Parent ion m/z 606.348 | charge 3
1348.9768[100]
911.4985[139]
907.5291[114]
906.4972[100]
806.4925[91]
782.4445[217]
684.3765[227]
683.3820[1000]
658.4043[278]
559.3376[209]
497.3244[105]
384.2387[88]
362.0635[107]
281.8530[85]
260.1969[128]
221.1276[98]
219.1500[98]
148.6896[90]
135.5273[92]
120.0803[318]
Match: RNLLADVETFVADILK, probability 0.90
Modifications: none
Formula: C82H137N21O25
Monoisotopic mass: 1816.0094 Da
Protein's organism: Homo sapiens
Termini: one end was not made by the enzyme
Order taken from the database: R1-L3, A5-D6, T9-F10, A12-I14, L15-K16
Marked peaks: 260.1969 is y2, 559.3376 is y5, 658.4043 is y6, 384.2387 is b3, 497.3244 is b4, 683.3820 is b6, 782.4445 is b7, 911.4985 is b8, 120.0803 is immonium F

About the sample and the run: In terms of species, the sample is from Homo sapiens. Sample conditions: material: L-PRF conditioned medium; extract: conditioned medium, 3 kDa ultrafiltration. Proteins were subjected to digestion with trypsin. Run on LTQ Orbitrap Elite, fragmented with HCD.